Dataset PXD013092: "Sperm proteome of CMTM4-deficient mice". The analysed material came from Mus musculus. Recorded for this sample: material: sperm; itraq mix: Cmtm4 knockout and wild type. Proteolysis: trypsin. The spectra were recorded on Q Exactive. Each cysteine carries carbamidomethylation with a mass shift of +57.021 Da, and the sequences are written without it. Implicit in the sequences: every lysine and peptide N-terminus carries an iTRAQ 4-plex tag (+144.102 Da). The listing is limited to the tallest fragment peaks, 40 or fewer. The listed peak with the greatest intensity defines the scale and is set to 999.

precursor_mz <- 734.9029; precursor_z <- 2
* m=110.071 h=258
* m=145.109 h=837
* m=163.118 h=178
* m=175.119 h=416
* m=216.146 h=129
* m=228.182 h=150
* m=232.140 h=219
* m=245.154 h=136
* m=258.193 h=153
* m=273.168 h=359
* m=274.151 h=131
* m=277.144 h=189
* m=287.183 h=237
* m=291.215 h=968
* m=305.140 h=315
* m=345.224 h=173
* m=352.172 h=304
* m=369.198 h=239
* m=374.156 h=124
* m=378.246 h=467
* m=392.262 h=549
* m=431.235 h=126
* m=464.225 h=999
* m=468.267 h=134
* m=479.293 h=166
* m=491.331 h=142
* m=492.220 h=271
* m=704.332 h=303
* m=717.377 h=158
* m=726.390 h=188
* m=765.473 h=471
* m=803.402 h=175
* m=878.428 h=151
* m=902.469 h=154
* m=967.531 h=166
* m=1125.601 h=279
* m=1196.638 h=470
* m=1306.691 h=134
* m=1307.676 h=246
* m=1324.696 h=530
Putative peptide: QASASDVVVVHGR (0.99)
Mods: only the fixed ones | Molecular formula: C59[13C]3H105N20[15N]O20 | Intensity explained: 43% | Backbone bonds with an ion: 11 of 12 | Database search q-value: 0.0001 | Cleavage: one end was not made by the enzyme | Residues whose order the peaks leave open: S5-D6
Fragment assignments:
- 175.119: y1
- 232.140: y2
- 369.198: y3
- 468.267: y4
- 765.473: y7
- 967.531: y9
- 1125.601: y11
- 1196.638: y12
- 273.168: b1
- 431.235: b3
- 704.332: b6
- 803.402: b7
- 902.469: b8
- 352.172: y3-NH3
- 726.390: p-NH3^2
- 110.071: imm(H)
- 145.109: cleaved tag